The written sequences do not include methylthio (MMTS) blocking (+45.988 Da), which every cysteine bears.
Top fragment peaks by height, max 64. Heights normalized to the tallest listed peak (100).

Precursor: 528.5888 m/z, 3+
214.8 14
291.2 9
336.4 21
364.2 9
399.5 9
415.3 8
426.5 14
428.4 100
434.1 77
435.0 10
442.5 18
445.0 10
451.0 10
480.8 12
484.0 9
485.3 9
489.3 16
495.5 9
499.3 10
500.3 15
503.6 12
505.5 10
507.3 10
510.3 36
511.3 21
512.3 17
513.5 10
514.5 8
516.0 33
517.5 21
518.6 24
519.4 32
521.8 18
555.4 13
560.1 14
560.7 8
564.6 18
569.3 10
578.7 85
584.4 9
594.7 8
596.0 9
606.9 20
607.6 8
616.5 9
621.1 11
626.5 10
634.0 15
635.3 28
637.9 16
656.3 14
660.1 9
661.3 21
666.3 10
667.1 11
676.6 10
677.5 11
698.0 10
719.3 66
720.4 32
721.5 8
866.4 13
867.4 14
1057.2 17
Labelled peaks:
ion	m/z
y_4	428.4
b_4-H2O	507.3
y_5-NH3	510.3
b_10²⁺	578.7
b_5	656.3
y_12²⁺	661.3
Candidate: VYFDMTADNVPVGR
P(correct): 90%
Elemental formula: C70H106N18O22S
Calculated mass: 1582.7450 Da
Cleavages seen: 3 of 13
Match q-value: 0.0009

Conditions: organism=Bemisia tabaci. Conditions of this sample: material: whole adult insects; medium: cotton seedlings. Digestion enzyme: trypsin. These spectra were measured on LTQ Orbitrap Velos. The fragment scans are low resolution (about ±0.5 m/z).